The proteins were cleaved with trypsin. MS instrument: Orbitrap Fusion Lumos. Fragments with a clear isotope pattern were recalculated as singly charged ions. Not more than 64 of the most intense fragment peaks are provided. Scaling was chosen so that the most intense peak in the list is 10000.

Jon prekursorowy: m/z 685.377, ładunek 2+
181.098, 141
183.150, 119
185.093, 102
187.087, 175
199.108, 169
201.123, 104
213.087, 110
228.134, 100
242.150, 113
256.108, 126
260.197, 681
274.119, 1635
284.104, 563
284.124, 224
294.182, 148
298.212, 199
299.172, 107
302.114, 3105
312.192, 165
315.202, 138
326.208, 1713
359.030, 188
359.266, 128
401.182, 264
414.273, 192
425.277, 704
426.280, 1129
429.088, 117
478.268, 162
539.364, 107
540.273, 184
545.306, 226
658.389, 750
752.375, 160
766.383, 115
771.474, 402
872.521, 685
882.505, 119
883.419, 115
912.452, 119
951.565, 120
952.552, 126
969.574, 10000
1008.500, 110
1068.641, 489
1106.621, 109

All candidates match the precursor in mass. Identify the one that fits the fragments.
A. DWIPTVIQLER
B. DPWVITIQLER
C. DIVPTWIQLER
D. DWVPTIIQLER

Candidate D.

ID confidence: 99%
Identified fragments: y8 at 969.574, b2 at 302.114, a2 at 274.119, y5 at 658.389, int PTII at 425.277, y7 at 872.521, b2-H2O at 284.104, y9 at 1068.641, y6 at 771.474, b3 at 401.182, y4 at 545.306, int PT at 199.108, int PTI at 312.192, int PTI-H2O at 294.182, int PT-H2O at 181.098, y8-NH3 at 952.552, y8-H2O at 951.565, int IQ at 242.150